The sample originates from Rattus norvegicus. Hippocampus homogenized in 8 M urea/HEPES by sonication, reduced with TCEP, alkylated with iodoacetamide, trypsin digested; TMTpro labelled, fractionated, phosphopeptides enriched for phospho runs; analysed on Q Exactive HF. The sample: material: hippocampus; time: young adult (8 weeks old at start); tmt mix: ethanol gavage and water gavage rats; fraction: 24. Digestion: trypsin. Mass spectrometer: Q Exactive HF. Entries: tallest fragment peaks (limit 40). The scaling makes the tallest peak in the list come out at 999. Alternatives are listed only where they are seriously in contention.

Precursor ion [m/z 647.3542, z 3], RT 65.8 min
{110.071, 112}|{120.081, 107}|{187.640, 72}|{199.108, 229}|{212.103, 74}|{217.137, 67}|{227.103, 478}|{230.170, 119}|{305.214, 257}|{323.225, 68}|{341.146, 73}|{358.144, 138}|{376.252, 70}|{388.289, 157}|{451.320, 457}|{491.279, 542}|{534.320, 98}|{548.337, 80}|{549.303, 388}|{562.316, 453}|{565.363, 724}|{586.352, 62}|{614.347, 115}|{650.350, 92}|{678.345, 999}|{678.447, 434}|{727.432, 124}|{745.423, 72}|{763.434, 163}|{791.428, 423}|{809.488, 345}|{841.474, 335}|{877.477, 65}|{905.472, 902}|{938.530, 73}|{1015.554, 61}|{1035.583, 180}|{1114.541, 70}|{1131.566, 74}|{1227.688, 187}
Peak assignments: {"int(PE-CO)": 199.11, "int(NP)": 212.10, "int(PE)": 227.10, "tag ion": 305.21, "int(NPE)": 341.15, "int(PEM)": 358.14, "y_1": 451.32, "y_2-NH3": 548.34, "b_2": 549.30, "y_2": 565.36, "b_3-CH4SO": 614.35, "a_3": 650.35, "b_3": 678.35, "y_3": 678.45, "b_4-CH4SO": 727.43, "a_4": 763.43, "b_4": 791.43, "y_4": 809.49, "b_5-CH4SO": 841.47, "a_5": 877.48, "b_5": 905.47, "y_5": 938.53, "y_6": 1035.58, "b_7-NH3": 1114.54, "b_7": 1131.57}
Suggested sequence: (tmtpro)-PM(ox)EINPEMLNK(tmtpro)
How sure: leaning
Alternatives: (tmtpro)-P(ox)MEINPEMLNK(tmtpro) - doubtful
The site of the modification is ambiguous.